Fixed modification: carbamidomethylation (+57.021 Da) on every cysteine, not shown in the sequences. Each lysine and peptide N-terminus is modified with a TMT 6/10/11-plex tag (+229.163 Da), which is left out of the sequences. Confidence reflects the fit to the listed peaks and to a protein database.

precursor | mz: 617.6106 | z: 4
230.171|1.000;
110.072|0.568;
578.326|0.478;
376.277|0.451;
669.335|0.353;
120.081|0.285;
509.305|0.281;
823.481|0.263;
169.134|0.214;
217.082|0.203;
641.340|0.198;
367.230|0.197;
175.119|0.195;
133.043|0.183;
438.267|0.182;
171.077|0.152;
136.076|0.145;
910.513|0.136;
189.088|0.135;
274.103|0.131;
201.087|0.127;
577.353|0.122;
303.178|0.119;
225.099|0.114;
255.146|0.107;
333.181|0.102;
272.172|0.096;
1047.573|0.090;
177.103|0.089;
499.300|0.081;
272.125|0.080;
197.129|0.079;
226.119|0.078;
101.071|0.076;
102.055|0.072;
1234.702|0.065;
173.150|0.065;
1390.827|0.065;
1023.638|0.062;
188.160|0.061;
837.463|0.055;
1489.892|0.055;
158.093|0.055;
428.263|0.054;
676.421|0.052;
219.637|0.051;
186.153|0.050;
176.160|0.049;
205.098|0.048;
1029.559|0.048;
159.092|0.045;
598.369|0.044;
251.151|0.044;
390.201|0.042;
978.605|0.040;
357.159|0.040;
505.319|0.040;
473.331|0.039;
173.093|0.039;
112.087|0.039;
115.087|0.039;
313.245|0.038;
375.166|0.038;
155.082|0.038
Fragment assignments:
376.28 y1 +K
577.35 y3 +SN
676.42 y4 +V
1390.83 y8
1489.89 y9 +V
367.23 b1 +H
438.27 b2 +A
219.64 b2(2+)
509.31 b3 +A
669.34 b4 +C
641.34 a4
357.16 internal CPV
110.07 imm(H)
133.04 imm(C(cam))
159.09 imm(W)
230.17 cleaved tag
Assignment: HAACPVLVGNKWVSNK, confident
Modifications: only the fixed ones
Monoisotopic mass: 2466.4138 Da
Precursor error: -0.2 ppm
Bond coverage: 9 of 15
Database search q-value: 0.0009
Taxon: Homo sapiens

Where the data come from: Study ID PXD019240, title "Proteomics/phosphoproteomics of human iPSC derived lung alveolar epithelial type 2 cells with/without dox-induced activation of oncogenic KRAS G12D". In terms of species, the sample is from Homo sapiens. Recorded for this sample: strain: iPSC line with NKX2-1 GFP and SFTPC tdTomato reporters; material: iPSC-derived alveolar epithelial type 2 cells; genotype: doxycycline-inducible KRAS G12D in AAVS1; extract: whole proteome; tmt mix: doxycycline vs vehicle. Digestion of the proteins employed trypsin. Tandem mass spectra were obtained on Q Exactive HF-X. Multiply charged fragments may be listed at their singly charged m/z, since the data were charge-deconvoluted.